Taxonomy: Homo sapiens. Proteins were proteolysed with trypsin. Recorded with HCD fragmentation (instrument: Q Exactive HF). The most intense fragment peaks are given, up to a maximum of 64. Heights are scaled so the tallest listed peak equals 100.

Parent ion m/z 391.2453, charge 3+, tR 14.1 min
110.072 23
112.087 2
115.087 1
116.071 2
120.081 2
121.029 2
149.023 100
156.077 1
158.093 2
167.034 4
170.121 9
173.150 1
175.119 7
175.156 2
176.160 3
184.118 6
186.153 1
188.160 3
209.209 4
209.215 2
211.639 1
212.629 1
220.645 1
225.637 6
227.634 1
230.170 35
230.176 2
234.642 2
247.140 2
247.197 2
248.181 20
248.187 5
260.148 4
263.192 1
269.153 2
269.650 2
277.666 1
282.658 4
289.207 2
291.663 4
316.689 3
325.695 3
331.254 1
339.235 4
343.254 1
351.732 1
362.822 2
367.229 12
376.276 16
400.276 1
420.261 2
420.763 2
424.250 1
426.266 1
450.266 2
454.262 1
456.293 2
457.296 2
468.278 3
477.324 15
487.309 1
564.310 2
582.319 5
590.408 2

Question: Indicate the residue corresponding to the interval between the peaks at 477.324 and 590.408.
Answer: The residue matching the gap of 113.084 is leucine or isoleucine (L/I), residue mass 113.084.

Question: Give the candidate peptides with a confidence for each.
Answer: (+229.16)-HSAGLTK(+229.16)
Match probability: 0.95

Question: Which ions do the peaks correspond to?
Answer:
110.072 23 imm(H)
112.087 2 none
115.087 1 none
116.071 2 none
120.081 2 none
121.029 2 none
149.023 100 none
156.077 1 none
158.093 2 none
167.034 4 none
170.121 9 none
173.150 1 none
175.119 7 none
175.156 2 none
176.160 3 none
184.118 6 b1++
186.153 1 none
188.160 3 none
209.209 4 none
209.215 2 none
211.639 1 none
212.629 1 none
220.645 1 none
225.637 6 none
227.634 1 b2++
230.170 35 whole tag
230.176 2 none
234.642 2 none
247.140 2 none
247.197 2 none
248.181 20 none
248.187 5 none
260.148 4 none
263.192 1 none
269.153 2 none
269.650 2 none
277.666 1 none
282.658 4 b4-H2O++
289.207 2 none
291.663 4 b4++
316.689 3 none
325.695 3 none
331.254 1 none
339.235 4 a1
343.254 1 none
351.732 1 none
362.822 2 none
367.229 12 b1
376.276 16 y1
400.276 1 none
420.261 2 none
420.763 2 none
424.250 1 none
426.266 1 a2
450.266 2 none
454.262 1 b2
456.293 2 none
457.296 2 none
468.278 3 none
477.324 15 y2
487.309 1 none
564.310 2 b4-H2O
582.319 5 b4
590.408 2 y3

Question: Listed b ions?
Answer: b1, b2 and b4.

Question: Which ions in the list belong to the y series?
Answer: y1, y2 and y3.